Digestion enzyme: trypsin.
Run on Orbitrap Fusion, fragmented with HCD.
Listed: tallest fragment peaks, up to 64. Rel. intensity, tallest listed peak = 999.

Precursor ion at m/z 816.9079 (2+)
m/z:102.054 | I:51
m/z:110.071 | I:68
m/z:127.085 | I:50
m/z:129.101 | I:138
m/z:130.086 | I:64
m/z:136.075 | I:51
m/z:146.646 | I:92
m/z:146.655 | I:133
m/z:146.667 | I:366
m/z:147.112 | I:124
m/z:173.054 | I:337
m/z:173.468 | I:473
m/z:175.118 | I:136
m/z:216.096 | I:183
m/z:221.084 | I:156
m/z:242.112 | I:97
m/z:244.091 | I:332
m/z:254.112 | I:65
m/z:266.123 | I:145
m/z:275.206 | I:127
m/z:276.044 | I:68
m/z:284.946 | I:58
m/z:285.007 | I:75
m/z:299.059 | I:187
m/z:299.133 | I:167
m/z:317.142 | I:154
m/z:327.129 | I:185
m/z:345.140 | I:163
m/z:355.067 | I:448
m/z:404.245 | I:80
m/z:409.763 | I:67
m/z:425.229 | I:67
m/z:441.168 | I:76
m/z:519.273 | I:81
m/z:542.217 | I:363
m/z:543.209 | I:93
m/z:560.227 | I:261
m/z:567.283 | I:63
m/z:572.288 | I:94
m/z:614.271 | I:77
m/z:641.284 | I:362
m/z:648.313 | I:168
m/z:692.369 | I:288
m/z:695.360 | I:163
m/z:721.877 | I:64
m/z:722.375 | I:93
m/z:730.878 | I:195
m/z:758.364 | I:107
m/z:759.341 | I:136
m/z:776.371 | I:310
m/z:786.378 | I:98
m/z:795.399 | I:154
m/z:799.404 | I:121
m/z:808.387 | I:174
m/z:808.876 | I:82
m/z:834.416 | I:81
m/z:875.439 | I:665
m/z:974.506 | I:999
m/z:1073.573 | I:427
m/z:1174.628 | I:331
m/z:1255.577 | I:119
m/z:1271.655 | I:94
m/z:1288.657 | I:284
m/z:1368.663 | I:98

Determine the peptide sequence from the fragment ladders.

The precursor's neutral mass is 1631.801 Da, given m/z 816.9079 and charge 2+.

y series, reading in from the C-terminus, initial value water plus a proton (19.018):
y1 147.112: +128.094 = K
y2 275.206: +128.094 = K
y3 404.245: +129.039 = E
y4 519.273: +115.028 = D
y5 648.313: +129.040 = E
y6 776.371: +128.058 = Q
y7 875.439: +99.068 = V
y8 974.506: +99.067 = V
y9 1073.573: +99.067 = V
y10 1174.628: +101.055 = T
y11 1288.657: +114.029 = N
MH+ - last y ion: 344.15 = a stretch of undetermined residues

Starting from a proton (1.007), the b series reads from the N-terminus:
b? 173.054: +172.047 = a gap, perhaps D + G
b? 244.091: +71.037 = A
b? 345.140: +101.049 = T
b? 560.227: +215.087 = a gap, perhaps N + T, or Q + S
b? 758.364: +198.137 = possibly V + V

Sequence with mass gaps: (172.047 Da)ATNTVVVQEDEKK.

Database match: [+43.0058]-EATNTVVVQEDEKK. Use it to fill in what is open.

[+43.0058]-E accounts for the 172.047 gap (calc. 172.048).
Whole peptide: calculated 1631.800 Da, measured 1631.801.

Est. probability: 90%
What each peak is:
m/z 102.054: imm. E
m/z 129.101: y1-H2O
m/z 130.086: y1-NH3
m/z 147.112: y1
m/z 173.054: b1
m/z 216.096: a2
m/z 244.091: b2
m/z 275.206: y2
m/z 317.142: a3
m/z 327.129: b3-H2O
m/z 345.140: b3
m/z 404.245: y3
m/z 441.168: b4-H2O
m/z 519.273: y4
m/z 542.217: b5-H2O
m/z 560.227: b5
m/z 641.284: b6-H2O
m/z 648.313: y5
m/z 695.360: y12²⁺
m/z 721.877: y13-H2O²⁺
m/z 722.375: y13-H2O²⁺ isotope
m/z 730.878: y13²⁺
m/z 758.364: b7
m/z 759.341: y6-NH3
m/z 776.371: y6
m/z 808.387: prec-NH3²⁺
m/z 875.439: y7
m/z 974.506: y8
m/z 1073.573: y9
m/z 1174.628: y10
m/z 1288.657: y11